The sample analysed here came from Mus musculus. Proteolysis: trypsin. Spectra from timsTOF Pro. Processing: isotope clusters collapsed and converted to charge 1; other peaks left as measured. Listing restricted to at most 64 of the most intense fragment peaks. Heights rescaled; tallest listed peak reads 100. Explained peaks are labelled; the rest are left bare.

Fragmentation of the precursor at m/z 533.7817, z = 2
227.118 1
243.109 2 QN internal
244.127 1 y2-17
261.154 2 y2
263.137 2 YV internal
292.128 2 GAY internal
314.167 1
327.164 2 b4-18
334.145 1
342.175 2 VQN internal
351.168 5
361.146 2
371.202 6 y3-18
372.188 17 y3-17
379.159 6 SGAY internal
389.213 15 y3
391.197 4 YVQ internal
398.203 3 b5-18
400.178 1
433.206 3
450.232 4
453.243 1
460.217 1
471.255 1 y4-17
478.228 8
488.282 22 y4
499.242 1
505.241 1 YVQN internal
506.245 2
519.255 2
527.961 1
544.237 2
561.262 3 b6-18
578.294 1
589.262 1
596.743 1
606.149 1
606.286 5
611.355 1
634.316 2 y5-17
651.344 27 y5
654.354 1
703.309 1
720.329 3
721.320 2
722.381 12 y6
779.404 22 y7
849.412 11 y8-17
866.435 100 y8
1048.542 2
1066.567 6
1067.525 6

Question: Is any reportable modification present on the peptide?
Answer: None to report.

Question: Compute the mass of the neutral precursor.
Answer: 1065.549 Da, which is the difference m/z − 1.00728 multiplied by 2.

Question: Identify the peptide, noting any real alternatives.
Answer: SISGAYVQNK
Match probability: 99%

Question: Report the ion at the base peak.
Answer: What appears at m/z 866.435 is y8, namely the last 8 residues (SGAYVQNK), charge 1+.

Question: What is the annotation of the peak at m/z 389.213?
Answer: The m/z 389.213 peak is y3, meaning the last 3 residues (QNK), charge 1+.

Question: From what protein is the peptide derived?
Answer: Nuclear autoantigenic sperm protein (Nasp, Q99MD9), residues 242 to 251.